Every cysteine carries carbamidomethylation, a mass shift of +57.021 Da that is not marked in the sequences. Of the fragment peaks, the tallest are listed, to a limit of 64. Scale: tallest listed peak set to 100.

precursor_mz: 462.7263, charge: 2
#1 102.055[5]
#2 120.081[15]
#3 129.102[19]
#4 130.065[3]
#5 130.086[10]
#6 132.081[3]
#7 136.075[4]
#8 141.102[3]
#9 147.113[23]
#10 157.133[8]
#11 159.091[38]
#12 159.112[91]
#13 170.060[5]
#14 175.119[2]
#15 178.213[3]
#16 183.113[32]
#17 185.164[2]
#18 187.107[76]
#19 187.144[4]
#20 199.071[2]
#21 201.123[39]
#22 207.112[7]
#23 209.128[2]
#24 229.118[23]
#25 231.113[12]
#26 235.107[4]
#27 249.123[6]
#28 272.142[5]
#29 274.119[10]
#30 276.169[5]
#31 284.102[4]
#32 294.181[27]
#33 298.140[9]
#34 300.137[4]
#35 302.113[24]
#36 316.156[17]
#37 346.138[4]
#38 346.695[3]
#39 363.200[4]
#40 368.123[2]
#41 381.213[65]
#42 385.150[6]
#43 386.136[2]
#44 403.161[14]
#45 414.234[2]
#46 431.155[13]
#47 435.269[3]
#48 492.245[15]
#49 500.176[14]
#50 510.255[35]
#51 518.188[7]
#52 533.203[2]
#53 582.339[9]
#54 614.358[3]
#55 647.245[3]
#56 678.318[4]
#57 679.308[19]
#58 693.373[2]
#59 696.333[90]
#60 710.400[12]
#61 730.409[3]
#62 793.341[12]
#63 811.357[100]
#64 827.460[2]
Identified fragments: 147.113 y1 +K; 294.181 y2 +F; 381.213 y3 +S; 510.255 y4 +E; 696.333 y5 +W; 811.357 y6 +D; 229.118 b2 +LD; 129.102 y1-H2O; 130.086 y1-NH3; 276.169 y2-H2O; 363.200 y3-H2O; 492.245 y4-H2O; 678.318 y5-H2O; 679.308 y5-NH3; 201.123 a2; 207.112 int SF-CO; 235.107 int SF; 274.119 int DW-CO; 302.113 int DW; 385.150 int WES-H2O; 403.161 int WES; 431.155 int DWE; 518.188 int DWES; 102.055 imm(E); 120.081 imm(F); 159.091 imm(W)
Candidate: LDWESFK, 99%
Modified residues: none
Chemical formula: C44H61N9O13
Error: -0.9 ppm
Backbone bonds with an ion: 6 of 6
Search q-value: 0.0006
Order taken from the database: none

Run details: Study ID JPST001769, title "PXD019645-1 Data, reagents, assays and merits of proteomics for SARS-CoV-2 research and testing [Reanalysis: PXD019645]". For digestion, trypsin was used. Mass spectrometer used: Orbitrap Fusion Lumos.